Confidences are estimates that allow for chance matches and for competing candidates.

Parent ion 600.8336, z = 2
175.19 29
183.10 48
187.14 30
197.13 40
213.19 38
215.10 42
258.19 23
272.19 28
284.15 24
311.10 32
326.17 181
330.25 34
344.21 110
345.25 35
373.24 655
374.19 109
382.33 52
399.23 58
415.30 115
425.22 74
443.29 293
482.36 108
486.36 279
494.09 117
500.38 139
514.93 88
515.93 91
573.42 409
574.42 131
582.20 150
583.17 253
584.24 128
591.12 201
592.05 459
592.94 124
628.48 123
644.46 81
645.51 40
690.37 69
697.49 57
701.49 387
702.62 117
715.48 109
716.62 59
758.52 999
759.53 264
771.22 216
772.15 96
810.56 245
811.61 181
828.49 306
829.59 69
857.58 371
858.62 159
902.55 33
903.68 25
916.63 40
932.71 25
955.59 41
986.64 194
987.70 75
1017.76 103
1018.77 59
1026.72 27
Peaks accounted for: y1 (175.19) | a2 (187.14) | b2-H2O (197.13) | b2 (215.10) | y2-H2O (258.19) | b3-H2O (326.17) | b3 (344.21) | y3 (373.24) | y3 M+1 (374.19) | a4 (415.30) | b4-H2O (425.22) | b4 (443.29) | b5-H2O (482.36) | y4 (486.36) | y10^2+ (494.09) | b5 (500.38) | y5 (573.42) | y5 M+1 (574.42) | precursor-H2O^2+ (592.05) | b7 (628.48) | y6 (644.46) | y6 M+1 (645.51) | b8-H2O (697.49) | y7 (701.49) | y7 M+1 (702.62) | b8 (715.48) | b8 M+1 (716.62) | y8 (758.52) | y8 M+1 (759.53) | b9-H2O (810.56) | b9 (828.49) | b9 M+1 (829.59) | y9 (857.58) | y9 M+1 (858.62) | y10 (986.64) | y10 M+1 (987.70) | b11 (1026.72)
Candidate sequences:
- LTEVGGASLPTR - 0.99
Mods: none
Chemical formula: C51H89N15O18
Calculated mass: 1199.6510 Da
Precursor mass error: +1.4 ppm
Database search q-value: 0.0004
Residues the ladder does not order: L1-T2, P10-T11

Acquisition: Species sampled: Populus tremula x Populus alba. The study asks whether poplar LYM2 paralogs and PcLYM2-2 splice variants are made as proteins and bind chitin. Leaf protein extracts of soil-grown grey poplar were enriched on chitin magnetic beads, and the pull-downs were separated by SDS-PAGE, digested in-gel and analysed by LC-MS/MS; there is no control group. The sample: strain: INRA 717-1B4; material: leaf; extract: chitin bead affinity pull-down, SDS-PAGE gel slice in-gel tryptic digest. The sample was digested using trypsin. Instrument | LTQ Orbitrap Velos. MS2 resolution: low (0.5 m/z tolerance).